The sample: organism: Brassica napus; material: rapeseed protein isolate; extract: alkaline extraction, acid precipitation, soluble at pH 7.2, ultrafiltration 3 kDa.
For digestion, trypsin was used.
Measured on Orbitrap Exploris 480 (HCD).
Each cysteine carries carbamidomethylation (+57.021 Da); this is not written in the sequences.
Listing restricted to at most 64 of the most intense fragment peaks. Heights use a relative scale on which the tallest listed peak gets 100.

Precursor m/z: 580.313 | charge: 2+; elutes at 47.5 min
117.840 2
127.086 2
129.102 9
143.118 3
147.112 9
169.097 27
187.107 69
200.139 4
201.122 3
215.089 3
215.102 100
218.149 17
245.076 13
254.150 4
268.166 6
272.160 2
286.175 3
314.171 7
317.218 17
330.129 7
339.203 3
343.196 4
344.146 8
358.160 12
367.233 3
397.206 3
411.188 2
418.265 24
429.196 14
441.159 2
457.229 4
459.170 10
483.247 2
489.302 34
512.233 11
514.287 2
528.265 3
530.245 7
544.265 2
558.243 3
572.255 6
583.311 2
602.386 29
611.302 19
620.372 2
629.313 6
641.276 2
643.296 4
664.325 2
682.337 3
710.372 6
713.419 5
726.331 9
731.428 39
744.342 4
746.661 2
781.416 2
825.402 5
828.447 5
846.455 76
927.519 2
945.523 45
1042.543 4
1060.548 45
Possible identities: {"VDVDELATVAK": "almost certain"}
Mods: none
Formula: C50H86N12O19
Calculated monoisotopic mass: 1158.6132 Da
Cleavages seen: 10 of 10
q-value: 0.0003
Protein match: BnaA09g16230D protein (BnaA09g16230D, A0A078H2Z2)
Taxon: Brassica napus
Order not fixed by the main ion series: none
Identified fragments:
129.102 → y1-18
147.112 → y1
187.107 → a2
200.139 → y2-18
201.122 → y2-17
215.102 → b2
218.149 → y2
245.076 → internal DE
254.150 → internal ATV-18
272.160 → internal ATV
286.175 → a3
314.171 → b3
317.218 → y3
330.129 → internal DVD
343.196 → internal ATVA
344.146 → internal VDE
358.160 → internal DEL
411.188 → b4-18
418.265 → y4
429.196 → b4
457.229 → internal VDEL
459.170 → internal DVDE
489.302 → y5
530.245 → a5
558.243 → b5
602.386 → y6
713.419 → y7-18
731.428 → y7
825.402 → b8-18
828.447 → y8-18
846.455 → y8
927.519 → y9-18
945.523 → y9
1042.543 → y10-18
1060.548 → y10